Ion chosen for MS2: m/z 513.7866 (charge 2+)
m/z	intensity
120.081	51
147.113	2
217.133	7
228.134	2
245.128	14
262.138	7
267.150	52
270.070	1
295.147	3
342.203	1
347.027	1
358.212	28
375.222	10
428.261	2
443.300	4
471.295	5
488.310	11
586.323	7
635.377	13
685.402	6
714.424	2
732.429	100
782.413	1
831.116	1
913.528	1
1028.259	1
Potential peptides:
1. FFPFLIDK	99%
Mods: none
Share of listed intensity explained: 94%
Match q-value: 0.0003
Measured neutral mass: 1025.559 Da
Order not shown by the fragments: none
Ions assigned:
mz,ion
120.081,imm F
147.113,y1
217.133,FP-CO internal
245.128,FP internal
262.138,y2
267.150,a2
295.147,b2
342.203,LID internal
358.212,PFL internal
375.222,y3
471.295,PFLI internal
488.310,y4
586.323,PFLID internal
635.377,y5
714.424,y6-H2O
732.429,y6

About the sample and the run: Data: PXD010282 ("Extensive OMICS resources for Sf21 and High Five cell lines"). The study covers Spodoptera frugiperda and Trichoplusia ni. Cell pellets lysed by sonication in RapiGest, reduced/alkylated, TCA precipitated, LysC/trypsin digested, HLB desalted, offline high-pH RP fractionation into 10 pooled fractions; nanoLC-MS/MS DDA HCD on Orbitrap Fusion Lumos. Proteolysis was carried out with trypsin. The peak lists were processed by MaxQuant, which moves fragments of known charge to their 1+ m/z.